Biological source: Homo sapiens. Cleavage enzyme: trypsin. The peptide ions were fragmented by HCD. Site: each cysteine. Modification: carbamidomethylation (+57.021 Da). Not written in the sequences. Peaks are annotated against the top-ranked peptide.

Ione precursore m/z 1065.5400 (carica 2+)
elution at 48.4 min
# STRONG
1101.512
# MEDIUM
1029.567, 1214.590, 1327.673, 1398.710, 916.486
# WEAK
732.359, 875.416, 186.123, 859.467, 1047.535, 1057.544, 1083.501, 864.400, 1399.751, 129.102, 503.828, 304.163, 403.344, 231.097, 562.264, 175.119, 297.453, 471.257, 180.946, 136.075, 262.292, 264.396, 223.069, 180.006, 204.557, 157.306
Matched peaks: 175.119 = y1, 304.163 = y2, 875.416 = y8, 1101.512 = y10, 1214.590 = y11, 1327.673 = y12, 1398.710 = y13, 471.257 = b5, 732.359 = b7, 916.486 = b9, 1029.567 = b10, 1083.501 = y10-H2O, 186.123 = internal GK
Interpretation: AVGKDNFALIPEGTNGIEER [probable, 90%]
PTMs: none
Theoretical neutral mass: 2129.0753 Da
Mass error: -4.6 ppm
Backbone bonds with an ion: 8 of 19
From protein: Dihydropyrimidinase-related protein 4 (DPYSL4, O14531)
Protein's organism: Homo sapiens
Residues the ladder does not order: A1-D5, N6-F7, P11-E12, G13-E18